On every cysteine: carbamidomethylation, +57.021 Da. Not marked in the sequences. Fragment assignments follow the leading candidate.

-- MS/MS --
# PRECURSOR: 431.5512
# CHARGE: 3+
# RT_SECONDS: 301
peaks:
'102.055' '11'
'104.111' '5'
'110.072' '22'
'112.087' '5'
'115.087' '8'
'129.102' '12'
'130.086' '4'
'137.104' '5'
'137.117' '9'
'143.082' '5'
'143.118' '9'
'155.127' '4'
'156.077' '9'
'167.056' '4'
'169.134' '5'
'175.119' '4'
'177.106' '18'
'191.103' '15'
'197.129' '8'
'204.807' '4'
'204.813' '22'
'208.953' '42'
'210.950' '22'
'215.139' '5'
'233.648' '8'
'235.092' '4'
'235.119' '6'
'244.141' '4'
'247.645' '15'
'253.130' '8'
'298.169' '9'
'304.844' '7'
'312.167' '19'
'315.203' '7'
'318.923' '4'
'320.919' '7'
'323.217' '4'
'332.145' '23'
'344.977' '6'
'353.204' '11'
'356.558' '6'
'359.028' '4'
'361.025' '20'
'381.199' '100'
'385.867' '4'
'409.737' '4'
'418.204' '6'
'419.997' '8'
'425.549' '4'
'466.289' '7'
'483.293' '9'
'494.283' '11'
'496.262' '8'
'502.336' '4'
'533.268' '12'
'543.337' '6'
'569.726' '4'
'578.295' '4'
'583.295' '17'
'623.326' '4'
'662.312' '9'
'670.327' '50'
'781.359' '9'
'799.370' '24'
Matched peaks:
y(1): 156.077
y(2): 253.130
y(4): 496.262
y(5): 583.295
y(6): 670.327
y(7): 799.370
b(2): 244.141
b(3): 381.199
b(3)++: 191.103
b(4): 494.283
b(4)++: 247.645
b(5): 623.326
b(5)++: 312.167
y(2)-H2O: 235.119
y(7)-H2O: 781.359
a(3): 353.204
a(4): 466.289
precursor-H2O+++: 425.549
internal SSSR: 418.204
Imm-E: 102.055
Imm-H: 110.072
Imm-R-NH3: 112.087
Candidate: RSHLESSSRPH 0.90
Modified residues: none; Calculated mass: 1291.6381 Da; Bonds covered: 8 of 10; Precursor neutral mass: 1291.632 Da; Residues the ladder does not order: R1-S2, S8-R9

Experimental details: This one is from Homo sapiens. Recorded for this sample: strain: HEK293; material: cells; method: SILAC labelling; fraction: 02. The fragments were produced by HCD.